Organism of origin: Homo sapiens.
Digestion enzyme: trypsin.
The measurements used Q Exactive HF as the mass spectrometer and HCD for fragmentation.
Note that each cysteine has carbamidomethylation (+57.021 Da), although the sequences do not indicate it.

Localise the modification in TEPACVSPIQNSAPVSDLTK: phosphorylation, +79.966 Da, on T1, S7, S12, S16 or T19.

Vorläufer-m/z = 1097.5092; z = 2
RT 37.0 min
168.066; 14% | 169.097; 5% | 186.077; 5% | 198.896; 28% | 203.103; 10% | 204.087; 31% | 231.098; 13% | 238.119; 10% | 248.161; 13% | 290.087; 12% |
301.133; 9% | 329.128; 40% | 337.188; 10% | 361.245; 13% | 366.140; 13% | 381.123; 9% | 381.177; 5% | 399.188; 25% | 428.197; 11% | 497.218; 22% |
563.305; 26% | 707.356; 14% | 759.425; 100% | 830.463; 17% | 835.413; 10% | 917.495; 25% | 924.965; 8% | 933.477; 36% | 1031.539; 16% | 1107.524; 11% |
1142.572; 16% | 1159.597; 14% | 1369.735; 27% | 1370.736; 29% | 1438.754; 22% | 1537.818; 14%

S7 carries the modification: TEPACVS[Phospho]PIQNSAPVSDLTK. There is a fit between y9 at 917.495, y10 at 1031.539 and y13 at 1369.735 and S7, and none between y9 at 917.495, y10 at 1031.539 and y13 at 1369.735 and S12. The observation of b2 at 231.098 and b4 at 399.188 is consistent with S7 and inconsistent with T1. On the basis of y5 at 563.305, y7 at 759.425 and y13 at 1369.735, the site that fits is S7, not S16.

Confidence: confident, 99%
Peak assignments: 169.097 -> internal PA | 203.103 -> a2 | 231.098 -> b2 | 248.161 -> y2 | 329.128 -> internal PAC | 361.245 -> y3 | 381.177 -> b4-H2O | 399.188 -> b4 | 428.197 -> internal PACV | 563.305 -> y5 | 759.425 -> y7 | 830.463 -> y8 | 917.495 -> y9 | 933.477 -> y18-H3PO4^2+ | 1031.539 -> y10 | 1142.572 -> y11-NH3 | 1159.597 -> y11 | 1369.735 -> y13 | 1370.736 -> y13 M+1 | 1438.754 -> y14-H3PO4 | 1537.818 -> y15-H3PO4